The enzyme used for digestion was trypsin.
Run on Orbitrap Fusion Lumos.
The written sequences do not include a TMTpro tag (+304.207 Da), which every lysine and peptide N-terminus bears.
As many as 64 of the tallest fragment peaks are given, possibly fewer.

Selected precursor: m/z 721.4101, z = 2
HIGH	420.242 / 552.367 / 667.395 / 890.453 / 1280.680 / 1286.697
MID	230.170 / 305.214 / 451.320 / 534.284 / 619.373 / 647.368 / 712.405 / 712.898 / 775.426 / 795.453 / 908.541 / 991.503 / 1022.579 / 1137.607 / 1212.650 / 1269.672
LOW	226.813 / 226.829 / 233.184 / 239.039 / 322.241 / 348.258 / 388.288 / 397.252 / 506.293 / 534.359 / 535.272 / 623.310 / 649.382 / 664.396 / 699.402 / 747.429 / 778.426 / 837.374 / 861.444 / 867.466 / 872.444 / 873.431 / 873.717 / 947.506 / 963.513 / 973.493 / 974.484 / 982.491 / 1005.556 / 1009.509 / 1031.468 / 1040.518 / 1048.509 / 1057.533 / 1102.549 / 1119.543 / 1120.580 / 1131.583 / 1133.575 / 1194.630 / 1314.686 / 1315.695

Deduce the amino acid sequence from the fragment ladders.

With a charge of 2+, the precursor at m/z 721.4101 amounts to 1440.806 Da as a neutral molecule.

Starting from water plus a proton (19.018), the y series reads from the C-terminus:
y1 451.320: +432.302 = K(+304.21)
y2 552.367: +101.047 = T
y3 667.395: +115.028 = D
y4 795.453: +128.058 = Q
y5 908.541: +113.088 = L/I
y6 1022.579: +114.038 = N
From: last y ion; to: whole peptide (MH+); difference: 419.23 = a gap consistent with D, after taking off the terminal +304.21

b series, N-terminal end first, starting from the mass of a proton (1.007):
b1 420.242: +419.235 = a gap consistent with D, after taking off the terminal +304.21
b2 534.284: +114.042 = N
b3 647.368: +113.084 = L/I
b4 775.426: +128.058 = Q
b5 890.453: +115.027 = D
b6 991.503: +101.050 = T
Beyond the last b ion, up to the whole peptide (MH+, less water): 432.30 = K(+304.21)

Result: <gap 419.235>NLQDTK, incomplete where a mass is shown. Any L could be I.

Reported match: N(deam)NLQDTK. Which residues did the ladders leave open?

- (tmtpro)-N(deam): calculated 419.234, observed 419.235
Peptide mass: 1440.807 Da (calculated).

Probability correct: 99%
Labelled peaks: whole tag (305.214), b1 (420.242), y1 (451.320), a2 (506.293), b2 (534.284), y2-H2O (534.359), y2 (552.367), a3 (619.373), b3 (647.368), y3-H2O (649.382), y3 (667.395), p-H2O++ (712.405), p-NH3++ (712.898), a4 (747.429), b4 (775.426), y4-NH3 (778.426), y4 (795.453), b5-H2O (872.444), b5-NH3 (873.431), b5 (890.453), y5 (908.541), b6-H2O (973.493), b6 (991.503), y6-NH3 (1005.556), y6 (1022.579)